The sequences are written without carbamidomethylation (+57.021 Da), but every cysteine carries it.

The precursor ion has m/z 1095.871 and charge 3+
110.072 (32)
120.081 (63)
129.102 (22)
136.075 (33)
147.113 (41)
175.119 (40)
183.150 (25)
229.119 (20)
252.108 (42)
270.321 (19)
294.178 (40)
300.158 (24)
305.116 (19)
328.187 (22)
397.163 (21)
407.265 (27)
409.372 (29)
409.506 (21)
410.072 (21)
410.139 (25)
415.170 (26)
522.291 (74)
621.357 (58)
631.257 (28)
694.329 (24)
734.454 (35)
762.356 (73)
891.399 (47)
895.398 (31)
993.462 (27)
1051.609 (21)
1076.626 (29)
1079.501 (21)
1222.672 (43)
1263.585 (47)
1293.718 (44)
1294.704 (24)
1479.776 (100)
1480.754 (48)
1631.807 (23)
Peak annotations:
110.072	Imm-H
120.081	Imm-F
129.102	y1-H2O
136.075	Imm-Y
147.113	y1
229.119	int(LD)
252.108	b2
294.178	y2
328.187	int(LVD)
397.163	b3-H2O
407.265	y3
415.170	b3
522.291	y4
621.357	y5
631.257	b5-H2O
734.454	y6
762.356	b6
891.399	b7
895.398	b16-NH3^2
1222.672	y10
1263.585	b11
1293.718	y11
1479.776	y13
Shortlist:
* HNYSFIETSALDNTNVGEAFNNLLVDIFK - 99%
Chemical formula: C148H221N37O48
Theoretical neutral mass: 3284.5990 Da
Intensity explained: 69%
Bond coverage: 14 of 28
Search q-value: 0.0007
Neutral mass: 3284.591 Da
Order taken from the database: H1-N2, S4-I6, T8-L11, D12-V16, G17-E18, F20-L23

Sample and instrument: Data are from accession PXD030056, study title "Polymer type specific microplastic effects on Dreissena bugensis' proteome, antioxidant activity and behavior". The sample was sourced from Dreissena rostriformis bugensis. Recorded for this sample: material: digestive gland. Cleavage enzyme: trypsin. What were the spectra measured on? Q Exactive HF-X.